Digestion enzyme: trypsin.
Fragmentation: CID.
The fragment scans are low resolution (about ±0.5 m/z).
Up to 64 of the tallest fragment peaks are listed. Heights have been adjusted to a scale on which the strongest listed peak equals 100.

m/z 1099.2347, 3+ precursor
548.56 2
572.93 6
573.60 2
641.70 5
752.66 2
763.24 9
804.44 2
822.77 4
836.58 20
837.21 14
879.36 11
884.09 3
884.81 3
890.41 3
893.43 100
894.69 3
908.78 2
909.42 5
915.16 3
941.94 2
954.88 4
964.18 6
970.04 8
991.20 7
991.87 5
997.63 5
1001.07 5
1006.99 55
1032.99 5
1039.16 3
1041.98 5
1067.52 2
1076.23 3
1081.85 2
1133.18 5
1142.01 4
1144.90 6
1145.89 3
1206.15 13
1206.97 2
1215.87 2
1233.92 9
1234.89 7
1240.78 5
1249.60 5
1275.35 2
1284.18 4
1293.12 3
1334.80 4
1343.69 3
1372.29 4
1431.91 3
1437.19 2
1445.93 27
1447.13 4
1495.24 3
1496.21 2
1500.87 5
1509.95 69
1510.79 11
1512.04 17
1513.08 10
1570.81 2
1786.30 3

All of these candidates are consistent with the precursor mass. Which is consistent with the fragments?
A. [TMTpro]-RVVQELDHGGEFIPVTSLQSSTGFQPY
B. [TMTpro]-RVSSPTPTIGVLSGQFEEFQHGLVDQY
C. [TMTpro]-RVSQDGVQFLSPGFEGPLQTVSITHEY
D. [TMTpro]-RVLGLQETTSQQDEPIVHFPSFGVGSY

(A)
Matched b and y ions stand at 16 for A, 3 for B, 1 for C and 2 for D.

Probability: 99%
Identified fragments: y14 (1512.04), b7^2 (572.93), b11^2 (763.24), b12^2 (836.58), b13^2 (893.43), b15^2 (991.20), b19^2 (1206.15), b25^3 (1006.99), y14 isotope (1513.08)